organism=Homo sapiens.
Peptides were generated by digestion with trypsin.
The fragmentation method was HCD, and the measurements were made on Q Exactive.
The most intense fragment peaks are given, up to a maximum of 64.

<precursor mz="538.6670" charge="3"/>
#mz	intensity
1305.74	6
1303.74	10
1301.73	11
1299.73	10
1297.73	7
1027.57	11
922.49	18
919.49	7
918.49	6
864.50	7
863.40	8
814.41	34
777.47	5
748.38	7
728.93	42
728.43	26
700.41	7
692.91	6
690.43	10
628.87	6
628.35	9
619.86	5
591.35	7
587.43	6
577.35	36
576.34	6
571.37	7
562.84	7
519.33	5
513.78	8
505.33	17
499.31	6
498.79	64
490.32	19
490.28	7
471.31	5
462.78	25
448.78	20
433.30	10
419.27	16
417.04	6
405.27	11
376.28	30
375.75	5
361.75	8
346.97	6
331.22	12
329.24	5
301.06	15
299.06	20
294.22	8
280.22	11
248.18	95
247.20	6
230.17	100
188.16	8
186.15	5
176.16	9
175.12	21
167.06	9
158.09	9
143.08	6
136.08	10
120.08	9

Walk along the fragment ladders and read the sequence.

Neutral mass 1612.979 Da (precursor m/z 538.6670, 3+).

y series from the C-terminal end, starting value H2O + H+ (19.018):
y1 376.28: +357.26 = K(+229.16)
y2 433.30: +57.02 = G
y3 490.32: +57.02 = G
y4 577.35: +87.03 = S
y5 690.43: +113.08 = L/I
y6 777.47: +87.04 = S
y7 864.50: +87.03 = S
y8 1027.57: +163.07 = Y
The whole peptide (MH+) lies 586.42 above the last y ion, matching K(+229.16) with the terminal +229.16

The sequence assigned to this spectrum is [TMT6plex]-K[TMT6plex]YSSLSGGK[TMT6plex], and its computed mass is 1612.976 Da. Caveat: nothing in these steps tells L from I.

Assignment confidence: confident
Peak assignments: y1 at 376.28; y2 at 433.30; y3 at 490.32; y4 at 577.35; y5 at 690.43; y6 at 777.47; y7 at 864.50; y8 at 1027.57; b1 at 587.43; b1^2+ at 294.22; b2^2+ at 375.75; b3^2+ at 419.27; b4^2+ at 462.78; b5^2+ at 519.33; b6^2+ at 562.84; b7^2+ at 591.35; b8^2+ at 619.86; immonium Y at 136.08; cleaved tag at 230.17